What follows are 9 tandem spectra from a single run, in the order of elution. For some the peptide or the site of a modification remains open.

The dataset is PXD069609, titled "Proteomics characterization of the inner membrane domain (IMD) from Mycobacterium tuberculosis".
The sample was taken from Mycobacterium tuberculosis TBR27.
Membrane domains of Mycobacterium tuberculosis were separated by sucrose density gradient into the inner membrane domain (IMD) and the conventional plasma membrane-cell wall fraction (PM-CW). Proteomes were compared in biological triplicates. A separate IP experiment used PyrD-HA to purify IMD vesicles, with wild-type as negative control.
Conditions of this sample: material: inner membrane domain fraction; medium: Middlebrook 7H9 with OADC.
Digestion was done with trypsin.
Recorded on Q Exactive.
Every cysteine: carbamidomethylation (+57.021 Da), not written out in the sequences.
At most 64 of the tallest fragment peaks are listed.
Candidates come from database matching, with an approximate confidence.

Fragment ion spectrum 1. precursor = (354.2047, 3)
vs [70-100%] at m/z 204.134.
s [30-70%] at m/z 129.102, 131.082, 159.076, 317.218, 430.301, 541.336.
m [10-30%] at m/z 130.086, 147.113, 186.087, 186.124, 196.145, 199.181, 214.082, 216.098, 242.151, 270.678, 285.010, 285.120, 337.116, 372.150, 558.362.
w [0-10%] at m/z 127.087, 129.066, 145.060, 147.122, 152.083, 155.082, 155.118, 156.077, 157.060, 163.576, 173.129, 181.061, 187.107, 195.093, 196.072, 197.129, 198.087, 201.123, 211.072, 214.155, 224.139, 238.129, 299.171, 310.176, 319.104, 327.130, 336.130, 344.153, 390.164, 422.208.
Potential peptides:
#1 SAGSSIQLLGK: 0.99
Assignments: AG internal = 129.066, y1-H2O = 129.102, y1-NH3 = 130.086, a2 = 131.082, GS internal = 145.060, y1 = 147.113, b2 = 159.076, SI-CO internal = 173.129, y2-H2O = 186.124, y2-NH3 = 187.107, b3-H2O = 198.087, SI internal = 201.123, y2 = 204.134, IQ-CO internal = 214.155, b3 = 216.098, IQ internal = 242.151, b4-H2O = 285.120, y3 = 317.218, b5-H2O = 372.150, b5 = 390.164, y4 = 430.301, y5-NH3 = 541.336, y5 = 558.362

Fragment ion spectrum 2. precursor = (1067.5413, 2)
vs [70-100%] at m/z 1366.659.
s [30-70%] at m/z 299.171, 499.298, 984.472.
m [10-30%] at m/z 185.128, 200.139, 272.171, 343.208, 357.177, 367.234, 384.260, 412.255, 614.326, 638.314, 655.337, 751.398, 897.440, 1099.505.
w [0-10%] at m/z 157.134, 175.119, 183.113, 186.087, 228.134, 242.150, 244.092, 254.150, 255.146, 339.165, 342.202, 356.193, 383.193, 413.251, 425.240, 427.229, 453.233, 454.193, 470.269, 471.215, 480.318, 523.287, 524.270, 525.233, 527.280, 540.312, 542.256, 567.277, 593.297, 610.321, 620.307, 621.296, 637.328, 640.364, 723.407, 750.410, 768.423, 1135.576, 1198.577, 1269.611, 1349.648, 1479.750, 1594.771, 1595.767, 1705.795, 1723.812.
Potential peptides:
#1 LANIQDLPAVDSPADDGVAPR: 0.99
Assignments: a2 = 157.134, y1 = 175.119, b2 = 185.128, AN internal = 186.087, NI-CO internal = 200.139, NI internal = 228.134, IQ internal = 242.150, QD internal = 244.092, y2-NH3 = 255.146, y2 = 272.171, b3 = 299.171, y3 = 343.208, NIQ internal = 356.193, IQD internal = 357.177, PAVD internal = 383.193, a4 = 384.260, b4 = 412.255, ANIQ internal = 427.229, NIQD internal = 471.215, y5 = 499.298, b5-NH3 = 523.287, b5 = 540.312, PAVDSP internal = 567.277, y6 = 614.326, b6-H2O = 637.328, b6-NH3 = 638.314, b6 = 655.337, b7-H2O = 750.410, b7-NH3 = 751.398, b7 = 768.423, y9 = 897.440, y10 = 984.472, y11 = 1099.505, y12 = 1198.577, y13 = 1269.611, y14 = 1366.659, y15 = 1479.750, y16 = 1594.771, y16+i = 1595.767, y17-NH3 = 1705.795

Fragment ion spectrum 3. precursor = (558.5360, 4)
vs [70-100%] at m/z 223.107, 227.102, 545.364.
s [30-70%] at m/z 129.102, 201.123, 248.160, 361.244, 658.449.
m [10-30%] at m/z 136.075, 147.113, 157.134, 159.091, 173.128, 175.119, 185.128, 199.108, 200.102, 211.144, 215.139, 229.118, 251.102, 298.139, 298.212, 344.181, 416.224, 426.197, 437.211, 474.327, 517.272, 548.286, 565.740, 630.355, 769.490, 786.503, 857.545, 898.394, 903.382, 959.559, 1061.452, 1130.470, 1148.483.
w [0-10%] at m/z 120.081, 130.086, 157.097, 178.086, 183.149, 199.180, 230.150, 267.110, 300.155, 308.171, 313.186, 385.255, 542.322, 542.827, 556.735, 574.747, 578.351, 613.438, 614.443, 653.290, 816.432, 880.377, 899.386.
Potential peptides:
#1 SYGLHETDTGSPEAQIALLTK: 0.99
Assignments: y1-H2O = 129.102, y1-NH3 = 130.086, imm Y = 136.075, y1 = 147.113, IA-CO internal = 157.134, IA internal = 185.128, PE-CO internal = 199.108, AQ internal = 200.102, LT internal = 215.139, a2 = 223.107, PE internal = 227.102, y2-H2O = 230.150, y2 = 248.160, b2 = 251.102, HE internal = 267.110, PEA internal = 298.139, IAL internal = 298.212, GLH internal = 308.171, AQI internal = 313.186, y3 = 361.244, PEAQ internal = 426.197, GLHE internal = 437.211, y4 = 474.327, y10(2+) = 542.322, y10(2+)+i = 542.827, y5 = 545.364, b11-H2O(2+) = 565.740, b11(2+) = 574.747, y6 = 658.449, y7 = 786.503, y8 = 857.545, b8 = 903.382, b10 = 1061.452, b11-H2O = 1130.470, b11 = 1148.483

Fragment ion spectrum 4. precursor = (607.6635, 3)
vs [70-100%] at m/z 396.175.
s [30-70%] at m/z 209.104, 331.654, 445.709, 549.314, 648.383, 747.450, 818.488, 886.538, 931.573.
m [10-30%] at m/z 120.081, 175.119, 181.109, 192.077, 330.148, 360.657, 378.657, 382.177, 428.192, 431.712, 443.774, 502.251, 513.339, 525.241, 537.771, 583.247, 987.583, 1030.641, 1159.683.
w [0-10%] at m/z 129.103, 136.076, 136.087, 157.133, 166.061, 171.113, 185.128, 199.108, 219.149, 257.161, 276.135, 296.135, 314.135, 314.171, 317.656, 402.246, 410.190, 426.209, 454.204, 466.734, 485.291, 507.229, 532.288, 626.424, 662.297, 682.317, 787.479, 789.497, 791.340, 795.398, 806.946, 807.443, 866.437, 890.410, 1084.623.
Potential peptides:
#1 AHGSTAHEVLAVVFQVR: 0.99
Assignments: imm F = 120.081, LA-CO internal = 157.133, AV internal = 171.113, y1 = 175.119, a2 = 181.109, LA internal = 185.128, b2 = 209.104, y2-NH3 = 257.161, FQ internal = 276.135, b7(2+) = 331.654, b8(2+) = 396.175, y3 = 402.246, a5 = 426.209, b9(2+) = 445.709, b5 = 454.204, b10(2+) = 502.251, b6-H2O = 507.229, b6 = 525.241, y4-NH3 = 532.288, b11(2+) = 537.771, y4 = 549.314, y5 = 648.383, b7 = 662.297, y6 = 747.450, b8 = 791.340, y15(2+) = 806.946, y15(2+)+i = 807.443, y7 = 818.488, b9 = 890.410, y8 = 931.573, y9 = 1030.641, y10 = 1159.683
Probably mixed in: MPTPYLPVGLK, 2+, precursor 608.34. Ions: b3 = 330.148, y5 = 513.339, y6 = 626.424, y7 = 789.497, y8 = 886.538, y9 = 987.583

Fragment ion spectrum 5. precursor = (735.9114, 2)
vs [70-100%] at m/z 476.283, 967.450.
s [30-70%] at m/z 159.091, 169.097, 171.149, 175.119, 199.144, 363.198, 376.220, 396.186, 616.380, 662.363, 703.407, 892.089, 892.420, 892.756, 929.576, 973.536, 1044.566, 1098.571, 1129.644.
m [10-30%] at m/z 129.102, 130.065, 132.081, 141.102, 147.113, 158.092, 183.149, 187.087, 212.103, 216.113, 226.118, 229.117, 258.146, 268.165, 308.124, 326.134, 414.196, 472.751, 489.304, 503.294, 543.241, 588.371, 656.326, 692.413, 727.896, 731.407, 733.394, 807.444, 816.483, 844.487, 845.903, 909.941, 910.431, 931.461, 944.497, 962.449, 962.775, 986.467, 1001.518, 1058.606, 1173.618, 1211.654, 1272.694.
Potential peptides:
#1 VVVEAELDLGSIAR: 0.99
Assignments: y1-NH3 = 158.092, a2 = 171.149, y1 = 175.119, b2 = 199.144, LGS internal = 258.146, y5 = 503.294, y6 = 616.380, y7 = 731.407, y8 = 844.487, y9 = 973.536, y10 = 1044.566, y11 = 1173.618, y12 = 1272.694

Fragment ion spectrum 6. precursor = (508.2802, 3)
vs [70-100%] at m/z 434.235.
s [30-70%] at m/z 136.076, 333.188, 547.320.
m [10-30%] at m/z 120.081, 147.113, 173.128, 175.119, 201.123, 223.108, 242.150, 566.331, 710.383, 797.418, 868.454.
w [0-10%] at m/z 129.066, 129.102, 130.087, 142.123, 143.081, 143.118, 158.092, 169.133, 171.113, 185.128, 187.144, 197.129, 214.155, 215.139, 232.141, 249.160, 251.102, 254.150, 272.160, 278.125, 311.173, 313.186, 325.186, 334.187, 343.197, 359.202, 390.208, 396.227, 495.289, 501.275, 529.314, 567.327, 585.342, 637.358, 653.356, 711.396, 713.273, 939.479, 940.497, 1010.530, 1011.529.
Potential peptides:
#1 AGLASLAAASYLTTGR: 0.99
Assignments: b2 = 129.066, imm Y = 136.076, AA internal = 143.081, GL-CO internal = 143.118, y1-NH3 = 158.092, GL internal = 171.113, SL-CO internal = 173.128, y1 = 175.119, LA internal = 185.128, LT-CO internal = 187.144, LT-H2O internal = 197.129, SL internal = 201.123, a3 = 214.155, LT internal = 215.139, SY-CO internal = 223.108, y2 = 232.141, b3 = 242.150, SY internal = 251.102, LAS-H2O internal = 254.150, LAS internal = 272.160, b4 = 313.186, y3 = 333.188, y3+i = 334.187, ASLA internal = 343.197, y7-H2O(2+) = 390.208, y4 = 434.235, b6-H2O = 495.289, y5-H2O = 529.314, y5 = 547.320, b7-H2O = 566.331, b7-H2O+i = 567.327, y6 = 710.383, y6+i = 711.396, y7 = 797.418, y8 = 868.454, y9 = 939.479, y9+i = 940.497, y10 = 1010.530, y10+i = 1011.529

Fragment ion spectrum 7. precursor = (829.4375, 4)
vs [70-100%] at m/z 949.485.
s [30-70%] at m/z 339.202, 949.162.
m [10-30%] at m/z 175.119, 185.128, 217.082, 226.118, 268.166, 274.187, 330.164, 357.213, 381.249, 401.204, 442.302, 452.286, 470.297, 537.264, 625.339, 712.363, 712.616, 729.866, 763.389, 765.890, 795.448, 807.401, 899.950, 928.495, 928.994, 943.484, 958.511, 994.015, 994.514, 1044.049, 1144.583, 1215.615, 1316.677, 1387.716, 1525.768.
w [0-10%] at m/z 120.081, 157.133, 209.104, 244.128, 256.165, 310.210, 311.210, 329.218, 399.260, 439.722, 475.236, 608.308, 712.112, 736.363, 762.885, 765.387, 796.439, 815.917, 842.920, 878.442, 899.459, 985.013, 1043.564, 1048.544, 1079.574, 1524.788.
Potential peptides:
#1 LAATLPPGLGDAQAAAVTTAHATAWYGLHELAR: 0.90
Assignments: a2 = 157.133, y1 = 175.119, b2 = 185.128, AAT-H2O internal = 226.118, AAT internal = 244.128, b3 = 256.165, PGL internal = 268.166, a4 = 329.218, b4-H2O = 339.202, b4 = 357.213, a5 = 442.302, b5-H2O = 452.286, b5 = 470.297, PPGLGD internal = 537.264, y10(2+) = 608.308, y5 = 625.339, y13(2+) = 762.885, y13(2+)+i = 763.389, y7 = 795.448, y7+i = 796.439, y16(2+) = 899.459, y16(2+)+i = 899.950, y28(3+) = 949.162, y28(3+)+i = 949.485, y8 = 958.511, y9 = 1144.583, y10 = 1215.615, y11 = 1316.677, y12 = 1387.716, y13 = 1524.788, y13+i = 1525.768

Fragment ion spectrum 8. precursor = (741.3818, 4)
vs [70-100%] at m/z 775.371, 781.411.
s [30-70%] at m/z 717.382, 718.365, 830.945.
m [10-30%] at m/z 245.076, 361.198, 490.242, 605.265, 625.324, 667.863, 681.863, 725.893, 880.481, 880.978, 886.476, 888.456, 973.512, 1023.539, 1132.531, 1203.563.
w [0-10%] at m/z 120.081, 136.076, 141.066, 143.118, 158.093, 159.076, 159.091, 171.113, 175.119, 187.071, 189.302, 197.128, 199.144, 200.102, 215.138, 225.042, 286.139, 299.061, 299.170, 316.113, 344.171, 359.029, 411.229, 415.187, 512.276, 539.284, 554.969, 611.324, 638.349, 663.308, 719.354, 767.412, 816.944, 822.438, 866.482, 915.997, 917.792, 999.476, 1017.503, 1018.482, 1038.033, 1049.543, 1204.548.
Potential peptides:
#1 RIVMLTGDHPEIAQVVADELGIDEWR: 0.99
Assignments: TG-H2O internal = 141.066, VA-CO internal = 143.118, y1-NH3 = 158.093, TG internal = 159.076, imm W = 159.091, VA internal = 171.113, y1 = 175.119, AD internal = 187.071, LT-H2O internal = 197.128, VV internal = 199.144, AQ internal = 200.102, LT internal = 215.138, DE internal = 245.076, VAD internal = 286.139, AQV internal = 299.170, ADE internal = 316.113, y2-NH3 = 344.171, y2 = 361.198, PEIA internal = 411.229, VADE internal = 415.187, y3 = 490.242, b9(2+) = 512.276, PEIAQ internal = 539.284, y4 = 605.265, b11(2+) = 625.324, PEIAQV internal = 638.349, b12(2+) = 681.863, b13(2+) = 717.382, y6 = 775.371, b14(2+) = 781.411, b15-NH3(2+) = 822.438, b15(2+) = 830.945, b16(2+) = 880.481, b16(2+)+i = 880.978, b8 = 886.476, y7 = 888.456, b17(2+) = 915.997, b18(2+) = 973.512, y8 = 1017.503, b9 = 1023.539, b19(2+) = 1038.033, y9 = 1132.531, y10 = 1203.563, y10+i = 1204.548

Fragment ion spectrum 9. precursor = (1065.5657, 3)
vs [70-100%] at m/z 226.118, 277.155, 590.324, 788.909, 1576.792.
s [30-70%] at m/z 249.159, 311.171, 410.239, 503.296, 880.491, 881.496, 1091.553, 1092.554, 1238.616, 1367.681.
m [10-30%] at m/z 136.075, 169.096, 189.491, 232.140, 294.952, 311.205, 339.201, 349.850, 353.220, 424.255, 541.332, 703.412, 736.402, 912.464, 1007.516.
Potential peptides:
#1 AVASVLPGTGAAPALAAEAPGALFGEMALSSLAGR: 0.60
Assignments: AP internal = 169.096, APG internal = 226.118, y2 = 232.140, b4-H2O = 311.171, PGAL internal = 339.201, APAL internal = 353.220, b5-H2O = 410.239, PALAA internal = 424.255, y5 = 503.296, b6 = 541.332, y6 = 590.324, y7 = 703.412, y16(2+) = 788.909, y21-H2O(2+) = 1007.516, y11 = 1091.553, y11+i = 1092.554, y12 = 1238.616, y16 = 1576.792